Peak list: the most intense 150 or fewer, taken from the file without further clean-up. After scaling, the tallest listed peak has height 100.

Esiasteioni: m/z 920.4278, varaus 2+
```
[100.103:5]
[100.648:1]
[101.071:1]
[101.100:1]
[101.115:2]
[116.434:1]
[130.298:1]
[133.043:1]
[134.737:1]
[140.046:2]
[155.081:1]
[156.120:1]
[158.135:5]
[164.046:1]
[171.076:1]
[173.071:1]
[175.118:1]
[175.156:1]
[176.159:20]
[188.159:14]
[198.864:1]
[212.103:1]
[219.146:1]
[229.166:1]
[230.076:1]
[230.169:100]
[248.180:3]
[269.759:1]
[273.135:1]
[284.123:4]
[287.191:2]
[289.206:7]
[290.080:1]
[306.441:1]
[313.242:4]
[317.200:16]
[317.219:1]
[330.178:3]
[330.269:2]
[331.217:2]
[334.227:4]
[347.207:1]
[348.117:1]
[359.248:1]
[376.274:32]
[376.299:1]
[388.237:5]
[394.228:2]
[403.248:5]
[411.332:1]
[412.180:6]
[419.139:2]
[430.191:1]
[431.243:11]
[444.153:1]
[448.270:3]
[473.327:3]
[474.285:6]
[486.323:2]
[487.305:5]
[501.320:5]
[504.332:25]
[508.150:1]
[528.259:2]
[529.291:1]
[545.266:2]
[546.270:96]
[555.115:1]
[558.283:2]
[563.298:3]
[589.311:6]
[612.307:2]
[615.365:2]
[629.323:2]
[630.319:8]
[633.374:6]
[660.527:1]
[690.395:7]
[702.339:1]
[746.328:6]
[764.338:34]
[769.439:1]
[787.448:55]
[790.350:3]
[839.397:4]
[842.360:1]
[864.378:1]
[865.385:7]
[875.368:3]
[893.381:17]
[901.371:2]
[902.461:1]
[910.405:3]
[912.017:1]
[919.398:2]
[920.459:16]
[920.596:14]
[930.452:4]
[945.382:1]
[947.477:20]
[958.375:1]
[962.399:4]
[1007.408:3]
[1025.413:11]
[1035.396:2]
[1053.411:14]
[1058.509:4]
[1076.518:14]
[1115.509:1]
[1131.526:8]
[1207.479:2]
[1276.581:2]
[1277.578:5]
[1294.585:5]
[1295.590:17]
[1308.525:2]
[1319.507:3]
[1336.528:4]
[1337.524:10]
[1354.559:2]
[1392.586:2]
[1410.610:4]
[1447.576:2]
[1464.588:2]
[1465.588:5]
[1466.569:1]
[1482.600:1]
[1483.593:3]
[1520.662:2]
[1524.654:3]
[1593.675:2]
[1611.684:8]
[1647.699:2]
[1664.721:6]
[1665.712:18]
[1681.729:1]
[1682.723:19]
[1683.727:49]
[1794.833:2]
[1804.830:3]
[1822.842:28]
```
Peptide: [TMT6plex]-SNDW[Dioxidation]EC[Carbamidomethyl]PGEQK[TMT6plex] - 90%
Calculated monoisotopic mass: 1838.8511 Da; Error: -5.4 ppm; Explained intensity: 58%; Cleavages seen: 10 of 10; Protein's organism: Nematostella vectensis; Observed mass: 1838.841 Da; Order not fixed by the main ion series: none
Labelled peaks: 230.169: cleaved tag, 546.270: b_3, 787.448: y_5, 764.338: b_4, 376.274: y_1, 504.332: y_2, 947.477: y_6, 893.381: b_5, 317.200: b_1, 1076.518: y_7, 1053.411: b_6, 1025.413: a_6, 431.243: b_2, 865.385: a_5, 289.206: a_1, 690.395: y_4, 412.180: int(PGEQ), 633.374: y_3, 746.328: b_4-18, 1294.585: y_8, 487.305: y_2-17, 403.248: a_2, 930.452: y_6-17, 284.123: int(PGE), 1058.509: y_7-18, 1336.528: b_9, 1319.507: b_9-17, 875.368: b_5-18, 1308.525: a_9, 1276.581: y_8-18, 394.228: y_5^2, 528.259: b_3-18, 1207.479: b_8, 1464.588: b_10, 1035.396: b_6-18, 486.323: y_2-18, 1392.586: y_9-17, 615.365: y_3-18, 155.081: int(PG), 133.043: C(cam) immonium, 230.076: int(ND), 769.439: y_5-18, 348.117: int(W[Dioxidation]E), 290.080: int(EC[Carbamidomethyl]), 359.248: y_1-17, 101.071: Q immonium, 508.150: int(W[Dioxidation]EC[Carbamidomethyl]), 444.153: int(EC[Carbamidomethyl]PG)

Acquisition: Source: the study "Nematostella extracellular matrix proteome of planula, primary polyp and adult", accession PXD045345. Source organism: Nematostella vectensis. The sample: material: decellularized mesoglea (extracellular matrix). Proteins were proteolysed with trypsin. Which instrument? Q Exactive.